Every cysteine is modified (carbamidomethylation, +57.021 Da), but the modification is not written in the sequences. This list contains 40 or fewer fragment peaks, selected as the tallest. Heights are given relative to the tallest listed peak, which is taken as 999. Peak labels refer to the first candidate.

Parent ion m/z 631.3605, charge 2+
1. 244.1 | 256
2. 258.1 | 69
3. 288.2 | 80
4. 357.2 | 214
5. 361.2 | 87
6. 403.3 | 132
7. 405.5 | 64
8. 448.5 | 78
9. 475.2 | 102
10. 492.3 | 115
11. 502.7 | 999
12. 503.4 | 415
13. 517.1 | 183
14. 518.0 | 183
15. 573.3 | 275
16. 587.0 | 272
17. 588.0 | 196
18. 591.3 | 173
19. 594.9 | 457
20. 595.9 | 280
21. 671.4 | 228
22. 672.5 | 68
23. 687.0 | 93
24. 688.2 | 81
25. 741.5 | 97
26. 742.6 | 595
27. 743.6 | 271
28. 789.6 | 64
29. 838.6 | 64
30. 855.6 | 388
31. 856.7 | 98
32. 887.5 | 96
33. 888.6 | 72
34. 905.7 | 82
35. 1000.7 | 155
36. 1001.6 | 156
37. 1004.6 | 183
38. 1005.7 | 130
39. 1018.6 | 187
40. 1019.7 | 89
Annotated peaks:
357.2,y3 +LPK
671.4,y6 +NTV
742.6,y7 +A
855.6,y8 +L
1018.6,y9 +Y
591.3,b6
838.6,y8-17
573.3,b6-18
887.5,b9-18
492.3,a5
244.1,y2 or b3
1000.7,y9-18 or b10-18
1001.6,y9-17 or b10-17
672.5,y6 isotope
743.6,y7 isotope
856.7,y8 isotope
1019.7,y9 isotope
Top candidate: VGSYLANTVLPK 99%
Molecular formula: C58H96N14O17 | Precursor mass error: -1.1 ppm | Explained intensity: 44% | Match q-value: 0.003 | Order not fixed by the main ion series: V1-S3, N7-V9, L10-K12

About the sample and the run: Species sampled: Populus tremula x Populus alba. Recorded for this sample: strain: INRA 717-1B4; material: leaf; extract: chitin bead affinity pull-down, SDS-PAGE gel slice in-gel tryptic digest. Proteins were proteolysed with trypsin. Instrument of acquisition: LTQ Orbitrap Velos. Fragment tolerance: 0.5 m/z.